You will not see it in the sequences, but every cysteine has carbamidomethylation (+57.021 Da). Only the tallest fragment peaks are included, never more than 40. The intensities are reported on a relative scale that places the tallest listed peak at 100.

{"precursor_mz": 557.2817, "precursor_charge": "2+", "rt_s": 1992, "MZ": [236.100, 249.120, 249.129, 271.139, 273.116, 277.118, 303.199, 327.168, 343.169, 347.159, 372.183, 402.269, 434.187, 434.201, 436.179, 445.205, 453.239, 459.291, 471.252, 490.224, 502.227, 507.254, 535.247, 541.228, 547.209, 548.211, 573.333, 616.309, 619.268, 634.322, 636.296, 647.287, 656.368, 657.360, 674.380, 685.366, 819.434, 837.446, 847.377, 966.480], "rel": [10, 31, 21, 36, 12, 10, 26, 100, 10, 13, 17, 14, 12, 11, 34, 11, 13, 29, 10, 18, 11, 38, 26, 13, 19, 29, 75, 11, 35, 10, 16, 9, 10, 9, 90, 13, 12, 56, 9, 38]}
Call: FEYTNGVVGK - high, 99%
Monoisotopic mass: 1112.5502 Da; Explained intensity: 53%; Cleavages seen: 7 of 9; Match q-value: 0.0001; Precursor neutral mass: 1112.549 Da; Order taken from the database: V8-K10
Matched peaks:
  303.199 y3
  402.269 y4
  459.291 y5
  573.333 y6
  674.380 y7
  837.446 y8
  966.480 y9
  277.118 b2
  541.228 b4
  656.368 y7-H2O
  657.360 y7-NH3
  819.434 y8-H2O
  249.120 a2
  271.139 internal NGV
  273.116 internal TNG
  372.183 internal TNGV
  436.179 internal YTNG

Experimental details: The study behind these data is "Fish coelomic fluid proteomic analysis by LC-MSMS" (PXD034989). For digestion, trypsin was used. Recorded on timsTOF Pro.